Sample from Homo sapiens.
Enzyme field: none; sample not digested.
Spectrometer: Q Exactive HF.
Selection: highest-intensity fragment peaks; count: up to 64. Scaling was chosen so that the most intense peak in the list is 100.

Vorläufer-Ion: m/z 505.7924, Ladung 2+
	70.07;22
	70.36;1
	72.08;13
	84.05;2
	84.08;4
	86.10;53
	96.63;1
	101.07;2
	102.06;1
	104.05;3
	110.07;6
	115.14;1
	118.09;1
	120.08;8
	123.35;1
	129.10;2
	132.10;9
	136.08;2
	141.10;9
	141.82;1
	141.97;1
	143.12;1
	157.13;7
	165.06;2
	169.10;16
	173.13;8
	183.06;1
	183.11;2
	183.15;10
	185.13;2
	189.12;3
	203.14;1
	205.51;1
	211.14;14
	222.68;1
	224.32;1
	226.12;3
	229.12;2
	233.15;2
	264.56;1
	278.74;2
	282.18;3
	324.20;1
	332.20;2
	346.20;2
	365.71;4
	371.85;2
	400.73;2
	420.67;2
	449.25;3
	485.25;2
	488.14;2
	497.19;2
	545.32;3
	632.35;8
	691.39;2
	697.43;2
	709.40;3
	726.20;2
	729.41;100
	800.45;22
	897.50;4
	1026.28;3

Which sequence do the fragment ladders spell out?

A neutral mass of 1009.570 Da follows from the precursor at m/z 505.7924 with charge 2+.

The y series is read from the C-terminus and starts from water plus a proton (19.018):
y1 132.10: +113.08 = L/I
y2 203.14: +71.04 = A
y4 545.32: +342.18 = maybe R + W; order not shown
y5 632.35: +87.03 = S
y6 729.41: +97.06 = P
y7 800.45: +71.04 = A
y8 897.50: +97.05 = P
From the final y ion to the whole peptide (MH+): 113.08 = L/I

b ladder, read from the N-terminal end, beginning with a proton (1.007):
b2 211.14: +210.13 = maybe L/I + P; order not shown
b3 282.18: +71.04 = A

These singly charged ions give only part of the sequence: LPAPS{342.18}AL. L = Leu or Ile.

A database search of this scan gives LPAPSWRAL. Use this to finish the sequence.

WR accounts for the 342.18 gap (calc. 342.180).
Peptide mass: 1009.571 Da (calculated).

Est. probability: 0.99
Annotated peaks: y1 +L = 132.10 | y2 +A = 203.14 | y4 +WR = 545.32 | y5 +S = 632.35 | y6 +P = 729.41 | y7 +A = 800.45 | y7^2+ = 400.73 | y8 +P = 897.50 | y8^2+ = 449.25 | b2 +LP = 211.14 | b3 +A = 282.18 | y2-18 = 185.13 | a2 = 183.15 | internal PA-28 = 141.10 | internal PA = 169.10 | imm(P) = 70.07 | imm(L/I) = 86.10